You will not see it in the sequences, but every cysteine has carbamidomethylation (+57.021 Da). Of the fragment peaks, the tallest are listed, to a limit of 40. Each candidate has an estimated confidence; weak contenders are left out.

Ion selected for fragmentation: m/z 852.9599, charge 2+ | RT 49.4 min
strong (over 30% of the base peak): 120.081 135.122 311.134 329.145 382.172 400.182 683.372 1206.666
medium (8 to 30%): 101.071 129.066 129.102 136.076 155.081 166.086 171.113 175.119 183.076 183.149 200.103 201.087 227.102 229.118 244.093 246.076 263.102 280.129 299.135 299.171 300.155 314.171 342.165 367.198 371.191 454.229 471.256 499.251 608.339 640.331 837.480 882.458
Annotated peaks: Imm-Q at 101.071, y1-H2O at 135.122, int(AV) at 171.113, b2-H2O at 183.076, int(AQ) at 200.103, b2 at 201.087, int(QAV) at 299.171, b3-H2O at 311.134, int(LEA) at 314.171, b3 at 329.145, int(LQE) at 371.191, b4-H2O at 382.172, b4 at 400.182, a5 at 471.256, b5 at 499.251, int(PATLQE) at 640.331, y11 at 1206.666
Best hit: EAQAVPATLQELEATK[+6.0201] (prob. 0.80)
Measured neutral mass: 1703.905 Da

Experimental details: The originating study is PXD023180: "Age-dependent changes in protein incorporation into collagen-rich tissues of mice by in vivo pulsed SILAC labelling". Organism: Mus musculus. Digestion was done with trypsin. The fragmentation method was HCD.